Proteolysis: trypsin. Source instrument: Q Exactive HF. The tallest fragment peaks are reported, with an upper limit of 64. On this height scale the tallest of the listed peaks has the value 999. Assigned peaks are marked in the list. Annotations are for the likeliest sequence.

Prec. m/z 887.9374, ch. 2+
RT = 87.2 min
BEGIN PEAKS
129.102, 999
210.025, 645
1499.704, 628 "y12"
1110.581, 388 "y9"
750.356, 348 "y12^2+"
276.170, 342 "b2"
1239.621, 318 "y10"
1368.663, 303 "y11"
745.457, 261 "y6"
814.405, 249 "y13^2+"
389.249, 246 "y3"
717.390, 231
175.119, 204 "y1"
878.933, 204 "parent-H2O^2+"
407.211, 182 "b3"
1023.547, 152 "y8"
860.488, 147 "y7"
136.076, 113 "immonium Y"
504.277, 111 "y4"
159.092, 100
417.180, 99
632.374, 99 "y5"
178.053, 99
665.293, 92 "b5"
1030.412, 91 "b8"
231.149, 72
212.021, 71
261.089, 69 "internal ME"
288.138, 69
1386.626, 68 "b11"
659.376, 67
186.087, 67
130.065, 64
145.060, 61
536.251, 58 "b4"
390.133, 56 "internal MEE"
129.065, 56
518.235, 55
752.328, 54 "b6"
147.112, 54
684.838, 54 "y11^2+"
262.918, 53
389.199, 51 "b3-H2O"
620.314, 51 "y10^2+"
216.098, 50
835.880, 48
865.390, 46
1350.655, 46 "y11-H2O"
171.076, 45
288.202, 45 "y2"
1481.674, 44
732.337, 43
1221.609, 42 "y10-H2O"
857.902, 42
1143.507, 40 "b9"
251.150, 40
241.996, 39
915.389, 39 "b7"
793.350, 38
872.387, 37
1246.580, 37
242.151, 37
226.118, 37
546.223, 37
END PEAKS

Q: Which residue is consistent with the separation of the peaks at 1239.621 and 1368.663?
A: The spacing comes out at 129.042. That corresponds to glutamate (E), residue mass 129.043.

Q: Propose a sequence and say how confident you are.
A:
* FKMEESYDLKDTLR 0.99

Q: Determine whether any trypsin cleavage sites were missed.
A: 2 (after K2 and K10).